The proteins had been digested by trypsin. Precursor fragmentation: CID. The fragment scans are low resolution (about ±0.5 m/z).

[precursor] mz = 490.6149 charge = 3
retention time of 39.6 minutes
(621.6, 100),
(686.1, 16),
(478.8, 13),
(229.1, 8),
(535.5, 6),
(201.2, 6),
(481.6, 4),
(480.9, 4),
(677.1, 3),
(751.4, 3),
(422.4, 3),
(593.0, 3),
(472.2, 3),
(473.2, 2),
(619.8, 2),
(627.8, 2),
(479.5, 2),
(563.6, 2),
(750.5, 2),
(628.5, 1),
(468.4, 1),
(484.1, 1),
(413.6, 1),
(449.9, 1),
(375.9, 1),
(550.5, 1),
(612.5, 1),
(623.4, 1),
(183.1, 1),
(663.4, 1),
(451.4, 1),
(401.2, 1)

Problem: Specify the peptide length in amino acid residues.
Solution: It contains 13 residues.

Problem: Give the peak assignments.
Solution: 422.4 y7^2, 478.8 y8^2, 535.5 y9^2, 593.0 y10^2, 621.6 y11^2, 686.1 y12^2, 229.1 b2, 677.1 y12-H2O^2

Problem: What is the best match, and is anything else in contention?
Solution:
* VEGDIIQTPIKTR (prob. 99%)